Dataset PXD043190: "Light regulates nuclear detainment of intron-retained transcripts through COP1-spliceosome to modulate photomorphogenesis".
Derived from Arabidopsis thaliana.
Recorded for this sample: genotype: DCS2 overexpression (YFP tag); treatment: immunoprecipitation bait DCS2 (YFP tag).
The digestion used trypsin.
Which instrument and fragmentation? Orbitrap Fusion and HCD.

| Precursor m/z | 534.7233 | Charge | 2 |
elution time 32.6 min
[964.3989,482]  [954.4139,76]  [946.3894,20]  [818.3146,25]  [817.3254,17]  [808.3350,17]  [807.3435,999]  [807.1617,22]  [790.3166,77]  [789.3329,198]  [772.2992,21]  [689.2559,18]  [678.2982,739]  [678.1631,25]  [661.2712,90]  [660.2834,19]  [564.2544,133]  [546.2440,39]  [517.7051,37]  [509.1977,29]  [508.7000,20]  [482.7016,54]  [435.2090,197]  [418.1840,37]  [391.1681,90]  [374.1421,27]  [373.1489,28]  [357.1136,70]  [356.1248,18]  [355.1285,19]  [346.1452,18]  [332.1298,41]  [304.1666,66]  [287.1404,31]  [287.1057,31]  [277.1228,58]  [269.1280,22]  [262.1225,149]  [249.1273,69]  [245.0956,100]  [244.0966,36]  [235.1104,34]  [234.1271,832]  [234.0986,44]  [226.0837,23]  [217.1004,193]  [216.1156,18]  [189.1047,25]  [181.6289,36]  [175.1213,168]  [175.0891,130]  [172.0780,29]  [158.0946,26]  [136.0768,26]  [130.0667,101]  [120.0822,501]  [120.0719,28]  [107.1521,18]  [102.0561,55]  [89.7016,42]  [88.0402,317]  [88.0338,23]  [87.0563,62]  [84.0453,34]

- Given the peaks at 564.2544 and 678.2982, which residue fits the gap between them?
  A residue mass of 114.0429, that of asparagine (N), matches the observed gap of 114.0438.

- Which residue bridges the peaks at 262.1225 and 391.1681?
  The distance between the peaks is 129.0456, which fits the residue mass of glutamate (E), 129.0426.

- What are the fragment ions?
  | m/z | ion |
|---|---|
| 175.1213 | y1 +R |
| 304.1666 | y2 +E |
| 435.2090 | y3 +M |
| 564.2544 | y4 +E |
| 678.2982 | y5 +N |
| 807.3435 | y6 +E |
| 954.4139 | y7 +F |
| 262.1225 | b2 +NF |
| 391.1681 | b3 +E |
| 158.0946 | y1-NH3 |
| 287.1404 | y2-NH3 |
| 418.1840 | y3-NH3 |
| 546.2440 | y4-H2O |
| 660.2834 | y5-H2O |
| 661.2712 | y5-NH3 |
| 789.3329 | y6-H2O |
| 790.3166 | y6-NH3 |
| 245.0956 | b2-NH3 |
| 374.1421 | b3-NH3 |
| 87.0563 | a1 |
| 234.1271 | a2 |
| 226.0837 | internal-EN-H2O |
| 244.0966 | internal-EN |
| 249.1273 | internal-FE-CO |
| 277.1228 | internal-FE |
| 84.0453 | E-H2O immonium |
| 102.0561 | E immonium |
| 120.0822 | F immonium |

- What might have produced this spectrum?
  NFENEMER
ID confidence: near certain

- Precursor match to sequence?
  Calculated m/z 534.7244 implies an error of -2.0 ppm.